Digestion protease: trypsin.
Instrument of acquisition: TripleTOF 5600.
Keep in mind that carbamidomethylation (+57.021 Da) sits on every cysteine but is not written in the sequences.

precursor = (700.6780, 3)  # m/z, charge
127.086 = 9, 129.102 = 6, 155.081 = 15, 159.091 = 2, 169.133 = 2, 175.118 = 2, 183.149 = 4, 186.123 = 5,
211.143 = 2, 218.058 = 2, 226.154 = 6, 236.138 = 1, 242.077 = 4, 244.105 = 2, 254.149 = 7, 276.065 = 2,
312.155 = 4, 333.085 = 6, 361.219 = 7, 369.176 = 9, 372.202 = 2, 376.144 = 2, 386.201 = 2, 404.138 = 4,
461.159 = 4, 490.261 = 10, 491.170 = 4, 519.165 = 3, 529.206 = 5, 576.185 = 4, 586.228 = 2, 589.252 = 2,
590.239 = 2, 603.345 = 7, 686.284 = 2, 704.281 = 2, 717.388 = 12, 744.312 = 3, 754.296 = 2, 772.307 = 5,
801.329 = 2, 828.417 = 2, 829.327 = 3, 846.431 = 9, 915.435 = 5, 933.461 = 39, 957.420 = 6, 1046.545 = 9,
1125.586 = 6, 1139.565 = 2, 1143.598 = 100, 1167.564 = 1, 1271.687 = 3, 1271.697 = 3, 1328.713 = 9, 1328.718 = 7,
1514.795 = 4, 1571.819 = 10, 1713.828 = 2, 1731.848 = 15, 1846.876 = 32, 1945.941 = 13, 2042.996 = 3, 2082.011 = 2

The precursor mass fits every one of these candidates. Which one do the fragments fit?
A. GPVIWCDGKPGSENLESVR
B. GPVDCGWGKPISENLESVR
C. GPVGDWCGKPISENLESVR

GPVDCGWGKPISENLESVR (B).

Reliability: near certain
Peak identities: {"175.118": "y1", "361.219": "y3", "490.261": "y4", "603.345": "y5", "717.388": "y6", "846.431": "y7", "933.461": "y8", "1046.545": "y9", "1143.598": "y10", "1271.697": "y11", "1328.718": "y12", "1514.795": "y13", "1571.819": "y14", "1731.848": "y15", "1846.876": "y16", "1945.941": "y17", "2042.996": "y18", "155.081": "b2", "254.149": "b3", "369.176": "b4", "529.206": "b5", "586.228": "b6", "772.307": "b7", "829.327": "b8", "957.420": "b9", "1167.564": "b11", "828.417": "y7-H2O", "1125.586": "y10-H2O", "1713.828": "y15-H2O", "236.138": "b3-H2O", "754.296": "b7-H2O", "127.086": "a2", "226.154": "a3", "744.312": "a7", "801.329": "a8", "1139.565": "a11", "183.149": "internal PI-CO", "186.123": "internal GK", "211.143": "internal PI", "218.058": "internal CG", "244.105": "internal GW", "276.065": "internal DC", "312.155": "internal PVD", "333.085": "internal DCG", "372.202": "internal WGK", "404.138": "internal CGW", "461.159": "internal CGWG", "519.165": "internal DCGW", "159.091": "imm W"}